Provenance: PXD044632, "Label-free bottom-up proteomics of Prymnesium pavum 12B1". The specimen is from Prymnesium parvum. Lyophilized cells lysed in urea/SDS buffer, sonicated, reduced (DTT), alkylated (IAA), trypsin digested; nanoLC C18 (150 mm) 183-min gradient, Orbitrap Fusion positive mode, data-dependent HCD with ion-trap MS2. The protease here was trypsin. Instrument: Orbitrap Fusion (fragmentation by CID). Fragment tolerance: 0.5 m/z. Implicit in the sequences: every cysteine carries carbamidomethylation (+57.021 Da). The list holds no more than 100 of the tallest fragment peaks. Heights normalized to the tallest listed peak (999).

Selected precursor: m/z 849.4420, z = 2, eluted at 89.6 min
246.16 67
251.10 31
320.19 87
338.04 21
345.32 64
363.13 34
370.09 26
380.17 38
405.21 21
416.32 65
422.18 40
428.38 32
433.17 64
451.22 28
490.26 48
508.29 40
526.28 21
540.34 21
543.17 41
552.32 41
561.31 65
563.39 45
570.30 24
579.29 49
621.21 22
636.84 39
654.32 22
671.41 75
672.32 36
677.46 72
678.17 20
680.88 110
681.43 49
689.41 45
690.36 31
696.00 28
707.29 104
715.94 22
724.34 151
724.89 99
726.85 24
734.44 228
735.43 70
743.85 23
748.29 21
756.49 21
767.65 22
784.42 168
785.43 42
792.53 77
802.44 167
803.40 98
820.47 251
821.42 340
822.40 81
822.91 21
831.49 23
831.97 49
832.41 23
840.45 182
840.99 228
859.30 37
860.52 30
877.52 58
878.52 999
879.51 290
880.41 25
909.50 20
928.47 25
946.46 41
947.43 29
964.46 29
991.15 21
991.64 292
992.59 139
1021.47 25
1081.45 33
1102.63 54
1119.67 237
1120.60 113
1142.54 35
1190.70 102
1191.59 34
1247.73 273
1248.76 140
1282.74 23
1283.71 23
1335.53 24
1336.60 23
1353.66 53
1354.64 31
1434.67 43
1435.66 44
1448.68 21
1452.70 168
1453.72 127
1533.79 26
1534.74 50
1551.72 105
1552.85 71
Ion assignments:
- 246.16: y2
- 251.10: b2
- 320.19: b3-H2O
- 345.32: y3
- 416.32: y4
- 433.17: b4-H2O
- 451.22: b4
- 490.26: b5-H2O
- 508.29: b5
- 561.31: b6-H2O
- 563.39: y5
- 579.29: b6
- 677.46: y6
- 680.88: y14²⁺
- 689.41: b7-H2O
- 707.29: b7
- 724.34: y15²⁺
- 734.44: y7
- 735.43: y7 13C
- 802.44: b8-H2O
- 820.47: b8
- 821.42: y8
- 822.40: y8 13C
- 840.45: parent-H2O²⁺
- 877.52: b9
- 878.52: y9
- 879.51: y9 13C
- 946.46: b10-H2O
- 964.46: b10
- 991.64: y10
- 992.59: y10 13C
- 1021.47: b11
- 1102.63: y11-NH3
- 1119.67: y11
- 1120.60: y11 13C
- 1190.70: y12
- 1191.59: y12 13C
- 1247.73: y13
- 1248.76: y13 13C
- 1282.74: b13
- 1283.71: b13 13C
- 1353.66: b14
- 1354.64: b14 13C
- 1434.67: b15-H2O
- 1435.66: b15-NH3
- 1452.70: b15
- 1453.72: b15 13C
- 1533.79: b16-H2O
- 1534.74: b16-NH3
- 1551.72: b16
- 1552.85: b16 13C
Likeliest peptide: SYSIGAQLGSGNFAVVK [very strong]
Elemental formula: C76H120N20O24
Error: -5.3 ppm
Intensity explained: 75%
Cleavages seen: 15 of 16
Protein: Protein kinase domain-containing protein (AB1Y20_015708, A0AB34K279)
Position in protein: 12-28
Species: Prymnesium parvum
Precursor neutral mass: 1696.869 Da
Residues whose order the peaks leave open: S1-Y2